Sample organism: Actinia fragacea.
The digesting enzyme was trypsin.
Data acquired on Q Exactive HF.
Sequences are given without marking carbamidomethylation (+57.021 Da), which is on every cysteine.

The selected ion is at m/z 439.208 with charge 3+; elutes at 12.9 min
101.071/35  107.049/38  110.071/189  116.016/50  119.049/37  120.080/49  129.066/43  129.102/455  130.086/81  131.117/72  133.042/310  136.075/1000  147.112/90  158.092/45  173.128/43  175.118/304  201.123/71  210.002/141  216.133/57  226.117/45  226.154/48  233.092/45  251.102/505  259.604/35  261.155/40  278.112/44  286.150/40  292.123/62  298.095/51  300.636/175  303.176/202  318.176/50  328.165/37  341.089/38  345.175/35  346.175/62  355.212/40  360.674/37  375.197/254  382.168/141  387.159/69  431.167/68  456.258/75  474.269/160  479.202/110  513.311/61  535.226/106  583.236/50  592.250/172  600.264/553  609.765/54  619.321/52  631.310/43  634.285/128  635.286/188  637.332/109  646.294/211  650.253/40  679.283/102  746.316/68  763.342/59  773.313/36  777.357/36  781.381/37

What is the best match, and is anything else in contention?
KPFTYSGCGGNK, 99%

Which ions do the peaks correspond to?
Imm-Y: 136.08
y(1)-H2O: 129.10
Imm-C(cam): 133.04
y(4): 375.20
y(6): 592.25
b(4): 474.27
b(5): 637.33
y(5): 535.23
y(7): 679.28
y(1): 147.11
y(1)-NH3: 130.09
b(4)-H2O: 456.26
PFT internal: 346.18
b(5)-H2O: 619.32
y(3): 318.18
Imm-F: 120.08
b(2): 226.15
y(2): 261.16
b(3)-H2O: 355.21
PFT-H2O internal: 328.17
b(7): 781.38
y(5)-NH3(2+): 259.60

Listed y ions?
y1, y2, y3, y4, y5, y6 and y7.

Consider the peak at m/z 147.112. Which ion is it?
The signal at m/z 147.112 is annotated y(1): the last residue (K), charge 1+.

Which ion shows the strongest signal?
The ion observed at m/z 136.075 is Imm-Y. It represents the immonium ion of tyrosine.